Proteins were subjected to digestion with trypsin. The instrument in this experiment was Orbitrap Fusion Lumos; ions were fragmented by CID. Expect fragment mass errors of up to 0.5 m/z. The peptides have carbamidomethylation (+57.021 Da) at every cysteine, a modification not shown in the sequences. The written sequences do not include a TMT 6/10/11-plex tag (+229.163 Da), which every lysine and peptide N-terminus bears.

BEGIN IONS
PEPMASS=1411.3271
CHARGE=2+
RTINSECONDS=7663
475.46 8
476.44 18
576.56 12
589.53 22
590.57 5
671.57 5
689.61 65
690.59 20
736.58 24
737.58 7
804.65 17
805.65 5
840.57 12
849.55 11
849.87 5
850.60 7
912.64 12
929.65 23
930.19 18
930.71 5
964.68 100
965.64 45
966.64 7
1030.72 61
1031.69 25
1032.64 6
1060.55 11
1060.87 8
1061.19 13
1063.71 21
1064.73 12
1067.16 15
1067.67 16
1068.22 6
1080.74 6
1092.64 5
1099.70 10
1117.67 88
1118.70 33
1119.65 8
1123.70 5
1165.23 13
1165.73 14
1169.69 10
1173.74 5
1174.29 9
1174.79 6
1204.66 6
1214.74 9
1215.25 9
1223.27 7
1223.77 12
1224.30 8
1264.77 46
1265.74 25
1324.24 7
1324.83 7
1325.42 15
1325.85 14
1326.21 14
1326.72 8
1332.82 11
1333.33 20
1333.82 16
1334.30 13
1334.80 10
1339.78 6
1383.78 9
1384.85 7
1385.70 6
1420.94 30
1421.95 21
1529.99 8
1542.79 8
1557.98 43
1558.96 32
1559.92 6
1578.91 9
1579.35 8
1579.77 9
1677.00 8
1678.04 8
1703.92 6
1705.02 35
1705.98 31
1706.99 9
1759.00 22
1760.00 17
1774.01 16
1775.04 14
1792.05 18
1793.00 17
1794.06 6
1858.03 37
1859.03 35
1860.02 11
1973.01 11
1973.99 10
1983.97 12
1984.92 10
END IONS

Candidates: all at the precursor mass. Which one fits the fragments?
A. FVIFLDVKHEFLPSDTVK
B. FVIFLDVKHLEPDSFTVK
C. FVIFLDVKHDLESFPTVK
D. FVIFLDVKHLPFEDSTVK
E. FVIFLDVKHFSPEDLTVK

The answer is E. Tally of matched b and y ions: 20 for A, 20 for B, 20 for C, 20 for D and 27 for E.

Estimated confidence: almost certain, 99%
Ions assigned:
b6	964.68
y8	1117.67
y4	689.61
y7	1030.72
y9	1264.77
b6 isotope	965.64
b9	1557.98
y12	1858.03
b10	1705.02
y12 isotope	1859.03
y8 isotope	1118.70
b9 isotope	1558.96
b10 isotope	1705.98
b8	1420.94
y9 isotope	1265.74
y7 isotope	1031.69
b4	736.58
y12++	929.65
y11	1759.00
b3	589.53
b7	1063.71
b8 isotope	1421.95
y4 isotope	690.59
b2	476.44
b11	1792.05
y11 isotope	1760.00
y5	804.65
b11 isotope	1793.00
b11-H2O	1774.01
y3	576.56
b7 isotope	1064.73
y13	1973.01
b5	849.55
y8-H2O	1099.70
y13 isotope	1973.99
y10-H2O	1383.78
y2	475.46
a10	1677.00
b4 isotope	737.58
y17++	1223.27
b15++	1123.70
y4-H2O	671.57
b3 isotope	590.57
y16++	1173.74
y5 isotope	805.65